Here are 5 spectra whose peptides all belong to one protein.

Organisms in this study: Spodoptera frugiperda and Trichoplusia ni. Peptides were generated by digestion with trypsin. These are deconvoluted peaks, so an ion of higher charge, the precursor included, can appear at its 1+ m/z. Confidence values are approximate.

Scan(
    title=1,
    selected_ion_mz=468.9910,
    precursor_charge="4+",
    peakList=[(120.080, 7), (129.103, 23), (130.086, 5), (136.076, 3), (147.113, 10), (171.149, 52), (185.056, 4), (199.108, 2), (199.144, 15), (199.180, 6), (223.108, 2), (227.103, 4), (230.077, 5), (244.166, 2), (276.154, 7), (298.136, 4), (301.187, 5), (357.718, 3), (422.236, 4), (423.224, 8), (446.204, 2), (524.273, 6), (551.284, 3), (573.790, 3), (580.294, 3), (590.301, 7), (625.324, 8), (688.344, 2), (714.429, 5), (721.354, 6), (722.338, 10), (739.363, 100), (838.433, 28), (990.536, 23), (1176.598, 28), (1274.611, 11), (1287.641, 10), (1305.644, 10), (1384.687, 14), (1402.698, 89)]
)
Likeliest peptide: DNLKPEGEFEGRKPEK (prob. 99%)
Marked peaks: imm. F (120.080), y1-H2O (129.103), y1-NH3 (130.086), y1 (147.113), internal-PE-CO (199.108), internal-PE (227.103), b2 (230.077), y2 (276.154), y6++ (357.718), y7++ (422.236), b5-NH3 (551.284), y10-NH3++ (580.294), y6 (714.429), y8 (990.536), y10 (1176.598), y11-H2O (1287.641), y11 (1305.644), y12-H2O (1384.687), y12 (1402.698)

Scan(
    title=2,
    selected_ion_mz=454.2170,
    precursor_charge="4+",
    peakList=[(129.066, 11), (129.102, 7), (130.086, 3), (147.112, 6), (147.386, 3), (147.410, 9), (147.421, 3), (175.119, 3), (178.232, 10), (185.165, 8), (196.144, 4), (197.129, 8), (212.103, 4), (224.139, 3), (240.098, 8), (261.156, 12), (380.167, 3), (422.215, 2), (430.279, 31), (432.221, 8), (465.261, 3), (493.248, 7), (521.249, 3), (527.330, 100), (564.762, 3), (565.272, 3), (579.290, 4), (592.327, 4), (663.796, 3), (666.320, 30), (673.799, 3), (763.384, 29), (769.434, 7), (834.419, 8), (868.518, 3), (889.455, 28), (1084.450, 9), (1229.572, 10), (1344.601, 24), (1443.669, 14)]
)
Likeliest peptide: EQIVDTSHREWGDNK (prob. 99%)
Marked peaks: y1-H2O (129.102), y1-NH3 (130.086), y1 (147.112), b2-H2O (240.098), y2 (261.156), y8++ (521.249), y9++ (564.762), y11-H2O++ (663.796), y10 (1229.572), y11 (1344.601), y12 (1443.669)

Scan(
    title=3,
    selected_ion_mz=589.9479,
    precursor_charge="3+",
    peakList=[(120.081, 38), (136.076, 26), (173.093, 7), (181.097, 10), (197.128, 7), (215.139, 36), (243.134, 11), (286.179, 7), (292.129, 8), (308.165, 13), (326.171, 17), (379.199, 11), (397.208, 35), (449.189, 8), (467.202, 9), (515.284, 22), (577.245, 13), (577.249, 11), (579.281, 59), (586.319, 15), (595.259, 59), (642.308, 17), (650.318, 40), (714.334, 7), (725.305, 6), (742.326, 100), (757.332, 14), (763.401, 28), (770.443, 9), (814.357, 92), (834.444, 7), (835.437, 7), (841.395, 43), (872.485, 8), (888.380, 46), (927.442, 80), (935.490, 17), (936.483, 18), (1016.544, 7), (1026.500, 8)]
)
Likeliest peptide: HGNASQFVLGDGSTSYK (prob. 99%)
Marked peaks: imm. F (120.081), imm. Y (136.076), y3-H2O (379.199), y3 (397.208), b5-H2O (449.189), b5 (467.202), b6-H2O (577.249), b6 (595.259), y6 (642.308), a7 (714.334), b7-NH3 (725.305), b7 (742.326), y7 (757.332), y8 (814.357), b8 (841.395), y9 (927.442), y10 (1026.500)

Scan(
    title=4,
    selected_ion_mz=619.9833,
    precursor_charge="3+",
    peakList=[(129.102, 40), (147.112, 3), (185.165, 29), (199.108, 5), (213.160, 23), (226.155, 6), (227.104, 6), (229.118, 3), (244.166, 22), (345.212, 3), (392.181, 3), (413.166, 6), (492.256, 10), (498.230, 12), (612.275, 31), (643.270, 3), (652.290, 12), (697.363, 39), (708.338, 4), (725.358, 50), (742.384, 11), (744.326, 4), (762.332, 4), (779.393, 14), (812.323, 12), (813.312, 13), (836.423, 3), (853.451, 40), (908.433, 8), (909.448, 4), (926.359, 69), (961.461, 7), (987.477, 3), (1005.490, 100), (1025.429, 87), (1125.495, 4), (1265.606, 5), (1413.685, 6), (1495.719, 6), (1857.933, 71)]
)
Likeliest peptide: RPEDNLKPEGEFTTPK (prob. 99%)
Marked peaks: y1-H2O (129.102), y1 (147.112), y2-H2O (226.155), y2 (244.166), y3 (345.212), internal-PEGE (413.166), b4 (498.230), b5 (612.275), a6 (697.363), b6-NH3 (708.338), b6 (725.358), y7 (779.393), b7-NH3 (836.423), b7 (853.451), y8 (908.433), y9-H2O (987.477), y9 (1005.490), b11 (1265.606), b13-H2O (1495.719), precursor (1857.933)

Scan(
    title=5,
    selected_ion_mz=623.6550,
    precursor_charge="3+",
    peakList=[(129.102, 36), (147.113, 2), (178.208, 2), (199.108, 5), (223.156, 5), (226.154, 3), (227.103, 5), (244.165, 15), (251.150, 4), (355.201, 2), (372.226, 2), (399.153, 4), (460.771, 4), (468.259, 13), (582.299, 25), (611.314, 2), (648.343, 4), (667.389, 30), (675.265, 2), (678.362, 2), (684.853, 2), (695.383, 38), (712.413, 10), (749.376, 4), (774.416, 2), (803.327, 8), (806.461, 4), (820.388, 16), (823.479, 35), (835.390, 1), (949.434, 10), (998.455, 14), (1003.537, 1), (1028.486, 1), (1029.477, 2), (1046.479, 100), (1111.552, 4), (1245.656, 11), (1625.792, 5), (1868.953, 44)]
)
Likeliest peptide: RPVDNLKPEGDFEQPK (prob. 99%)
Marked peaks: y1-H2O (129.102), y1 (147.113), internal-PE-CO (199.108), y2-H2O (226.154), internal-PE (227.103), y2 (244.165), y3-NH3 (355.201), y3 (372.226), internal-PEGD (399.153), b8++ (460.771), b4 (468.259), b5 (582.299), b11++ (611.314), y5 (648.343), a6 (667.389), internal-PEGDFE (675.265), b6-NH3 (678.362), b12++ (684.853), b6 (695.383), b13++ (749.376), b7-NH3 (806.461), y7 (820.388), b7 (823.479), y8 (949.434), y9-H2O (1028.486), y9 (1046.479), b14 (1625.792), precursor (1868.953)

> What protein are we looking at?
Titin isoform X1 (LOC113495447, A0A7E5VNR1, Trichoplusia ni).